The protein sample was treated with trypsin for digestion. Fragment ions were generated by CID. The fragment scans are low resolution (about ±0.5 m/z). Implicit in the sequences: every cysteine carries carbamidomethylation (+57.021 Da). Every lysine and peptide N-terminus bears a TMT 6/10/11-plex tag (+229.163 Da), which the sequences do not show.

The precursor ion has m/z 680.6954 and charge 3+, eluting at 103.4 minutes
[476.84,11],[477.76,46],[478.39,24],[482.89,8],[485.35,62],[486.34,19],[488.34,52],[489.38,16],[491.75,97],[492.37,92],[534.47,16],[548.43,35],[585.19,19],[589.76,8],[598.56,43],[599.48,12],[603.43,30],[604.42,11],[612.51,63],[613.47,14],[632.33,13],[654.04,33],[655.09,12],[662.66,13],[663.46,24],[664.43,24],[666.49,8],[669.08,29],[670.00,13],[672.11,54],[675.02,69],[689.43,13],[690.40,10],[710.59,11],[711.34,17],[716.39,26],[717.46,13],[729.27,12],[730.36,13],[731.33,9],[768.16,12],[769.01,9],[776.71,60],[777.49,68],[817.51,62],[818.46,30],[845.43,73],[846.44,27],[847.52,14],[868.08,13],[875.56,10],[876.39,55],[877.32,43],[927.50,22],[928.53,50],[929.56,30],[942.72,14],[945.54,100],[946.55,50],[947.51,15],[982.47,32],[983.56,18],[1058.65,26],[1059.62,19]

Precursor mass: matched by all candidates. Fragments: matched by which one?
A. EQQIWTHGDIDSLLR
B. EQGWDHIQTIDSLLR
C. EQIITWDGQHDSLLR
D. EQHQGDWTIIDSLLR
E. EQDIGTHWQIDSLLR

Best fit: B
Totals of matched b and y ions: 7 for A, 17 for B, 8 for C, 7 for D and 9 for E.

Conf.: very strong
Fragment assignments:
488.34 → y4
489.38 → y4 isotope
491.75 → b6++
548.43 → b7++
598.56 → y10++
603.43 → y5
604.42 → y5 isotope
612.51 → b8++
675.02 → precursor-H2O+++
716.39 → y6
717.46 → y6 isotope
730.36 → b4
817.51 → y7
818.46 → y7 isotope
845.43 → b5
846.44 → b5 isotope
868.08 → b13-H2O++
945.54 → y8
946.55 → y8 isotope
982.47 → b6
983.56 → b6 isotope
1058.65 → y9
1059.62 → y9 isotope